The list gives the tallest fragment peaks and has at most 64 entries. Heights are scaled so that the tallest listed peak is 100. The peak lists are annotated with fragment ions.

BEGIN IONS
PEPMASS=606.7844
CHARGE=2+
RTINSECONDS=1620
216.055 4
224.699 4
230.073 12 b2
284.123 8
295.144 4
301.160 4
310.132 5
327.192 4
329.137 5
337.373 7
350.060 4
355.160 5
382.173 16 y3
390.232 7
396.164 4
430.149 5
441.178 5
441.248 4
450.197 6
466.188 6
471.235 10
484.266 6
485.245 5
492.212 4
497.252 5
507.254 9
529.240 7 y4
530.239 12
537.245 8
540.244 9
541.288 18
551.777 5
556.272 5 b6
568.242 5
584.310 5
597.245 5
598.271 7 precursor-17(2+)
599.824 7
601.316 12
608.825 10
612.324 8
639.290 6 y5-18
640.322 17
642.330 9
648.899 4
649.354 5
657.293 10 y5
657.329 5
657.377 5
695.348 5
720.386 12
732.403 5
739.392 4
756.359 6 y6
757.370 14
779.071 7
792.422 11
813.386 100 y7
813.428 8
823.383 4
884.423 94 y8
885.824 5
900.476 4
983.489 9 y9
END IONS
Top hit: DNVAGVQFHPE
Chance of being right: 0.99
Chemical formula: C53H77N15O18
Intensity explained: 43%
Protein match: Imidazole glycerol phosphate synthase subunit HisH (hisH, Q9A231)
Species: Caulobacter vibrioides
Neutral mass: 1211.554 Da
Termini: one end was not made by the enzyme
Order not shown by the fragments: D1-N2, H9-E11

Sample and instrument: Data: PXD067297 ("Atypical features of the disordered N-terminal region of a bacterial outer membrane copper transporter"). Sample: Caulobacter vibrioides NA1000. The sample: strain: NA1000; medium: PYE. Enzyme used for proteolysis: trypsin. MS instrument: timsTOF Pro.